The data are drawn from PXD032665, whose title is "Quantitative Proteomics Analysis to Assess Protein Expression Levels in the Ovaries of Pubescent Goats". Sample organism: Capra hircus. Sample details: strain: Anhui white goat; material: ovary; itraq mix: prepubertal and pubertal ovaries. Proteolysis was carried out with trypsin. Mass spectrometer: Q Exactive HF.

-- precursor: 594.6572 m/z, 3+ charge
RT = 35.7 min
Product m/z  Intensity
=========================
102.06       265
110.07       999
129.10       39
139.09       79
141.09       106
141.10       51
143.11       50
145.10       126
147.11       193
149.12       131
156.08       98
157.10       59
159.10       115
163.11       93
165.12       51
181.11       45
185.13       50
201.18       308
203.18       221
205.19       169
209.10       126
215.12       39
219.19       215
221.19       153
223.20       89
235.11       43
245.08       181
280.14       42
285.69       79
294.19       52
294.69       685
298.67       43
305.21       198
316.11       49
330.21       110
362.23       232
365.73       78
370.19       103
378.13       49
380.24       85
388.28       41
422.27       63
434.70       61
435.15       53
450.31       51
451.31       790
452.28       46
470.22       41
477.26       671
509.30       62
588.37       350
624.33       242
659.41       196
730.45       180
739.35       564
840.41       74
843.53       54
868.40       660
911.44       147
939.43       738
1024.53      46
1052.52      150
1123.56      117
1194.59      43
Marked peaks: 102.06: imm. E; 110.07: imm. H; 181.11: int. AH-CO; 185.13: int. AL; 209.10: int. AH; 245.08: int. DE; 280.14: int. AAH; 294.69: y2++; 305.21: intact tag; 316.11: int. DEA; 330.21: y3++; 362.23: b1; 365.73: y4++; 422.27: y5++; 451.31: y1; 477.26: b2; 588.37: y2; 624.33: b3; 659.41: y3; 730.45: y4; 739.35: b4; 843.53: y5; 868.40: b5; 911.44: a6; 939.43: b6; 1052.52: b7; 1123.56: b8; 1194.59: b9
Candidate sequences:
1. [iTRAQ8plex]-GN[Deamidated]FDEALAAHK[iTRAQ8plex] (0.99)
Theoretical neutral mass: 1780.9569 Da
Mass error: -4.0 ppm
Intensity explained: 71%
Bonds covered: 10 of 10